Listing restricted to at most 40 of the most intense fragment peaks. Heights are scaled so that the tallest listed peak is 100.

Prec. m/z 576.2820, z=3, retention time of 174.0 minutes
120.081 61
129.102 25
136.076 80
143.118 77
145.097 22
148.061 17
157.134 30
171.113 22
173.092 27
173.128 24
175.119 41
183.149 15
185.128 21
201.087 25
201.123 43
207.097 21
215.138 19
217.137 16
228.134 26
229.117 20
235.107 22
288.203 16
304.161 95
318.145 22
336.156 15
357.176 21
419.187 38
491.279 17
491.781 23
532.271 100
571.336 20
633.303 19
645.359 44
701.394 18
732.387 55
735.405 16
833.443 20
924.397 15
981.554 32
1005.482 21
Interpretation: ATYAMLAGDTSILDER
Match probability: 99%
Calculated monoisotopic mass: 1725.8244 Da; Precursor error: -0.1 ppm; Explained intensity: 60%; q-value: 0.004; Precursor neutral mass: 1725.824 Da; Termini: one end was not made by the enzyme; Order not fixed by the main ion series: A1-T2, A4-A7, G8-T10
Peak assignments:
y1	175.119
y2	304.161
y3	419.187
y4	532.271
y5	645.359
y6	732.387
y9	1005.482
b2	173.092
b3	336.156
b3-18	318.145
b6-18	633.303
a2	145.097
internal LA-28	157.134
internal SI-28	173.128
internal LA	185.128
internal SI	201.123
internal LD	229.117
internal YA	235.107
internal LAGD	357.176
immonium Y	136.076

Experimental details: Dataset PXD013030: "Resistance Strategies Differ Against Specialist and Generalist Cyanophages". Recorded for this sample: organism: Synechococcus; treatment: cyanophage infection. Proteins were subjected to digestion with trypsin. Instrument: Q Exactive (fragmentation by HCD).